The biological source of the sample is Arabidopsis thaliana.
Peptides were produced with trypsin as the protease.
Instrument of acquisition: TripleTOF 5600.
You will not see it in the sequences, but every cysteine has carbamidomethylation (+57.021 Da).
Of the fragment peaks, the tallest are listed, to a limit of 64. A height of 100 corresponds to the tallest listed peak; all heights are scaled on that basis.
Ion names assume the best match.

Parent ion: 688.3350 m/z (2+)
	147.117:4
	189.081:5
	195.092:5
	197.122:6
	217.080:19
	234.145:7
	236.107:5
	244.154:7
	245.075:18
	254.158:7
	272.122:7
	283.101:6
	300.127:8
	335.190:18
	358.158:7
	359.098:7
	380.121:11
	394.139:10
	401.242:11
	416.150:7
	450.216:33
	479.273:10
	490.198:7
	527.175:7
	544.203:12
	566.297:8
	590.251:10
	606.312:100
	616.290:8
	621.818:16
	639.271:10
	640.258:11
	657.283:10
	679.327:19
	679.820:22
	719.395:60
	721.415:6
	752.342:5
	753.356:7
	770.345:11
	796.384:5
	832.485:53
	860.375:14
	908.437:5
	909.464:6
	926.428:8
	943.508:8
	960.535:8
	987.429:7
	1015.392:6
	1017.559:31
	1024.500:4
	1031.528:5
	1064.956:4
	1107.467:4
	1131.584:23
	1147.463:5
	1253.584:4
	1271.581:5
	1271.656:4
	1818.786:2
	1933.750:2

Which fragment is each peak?
234.145 -> y2, 335.190 -> y3, 450.216 -> y4, 606.312 -> y6, 719.395 -> y7, 832.485 -> y8, 960.535 -> y9, 1017.559 -> y10, 1131.584 -> y11, 566.297 -> y11 2+, 245.075 -> b2, 416.150 -> b4, 544.203 -> b5, 657.283 -> b6, 943.508 -> y9-NH3, 621.818 -> y12-H2O 2+, 527.175 -> b5-NH3, 639.271 -> b6-H2O, 640.258 -> b6-NH3, 753.356 -> b7-NH3, 908.437 -> b9-H2O, 217.080 -> a2, 679.327 -> p-H2O 2+, 679.820 -> p-NH3 2+, 272.122 -> internal GVD

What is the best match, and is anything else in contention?
* DENGQLLGVDTSK	confident

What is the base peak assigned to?
m/z 606.312 is assigned as y6, that is, the last 6 residues (GVDTSK), charge 1+.

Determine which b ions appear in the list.
b2, b4, b5 and b6.

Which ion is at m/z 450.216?
Identity of m/z 450.216: y4 - the last 4 residues (DTSK), charge 1+.

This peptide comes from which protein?
Damage-control phosphatase At2g17340 (At2g17340, Q949P3), residues 271 to 283 (not unique: other genes encoding it, 3).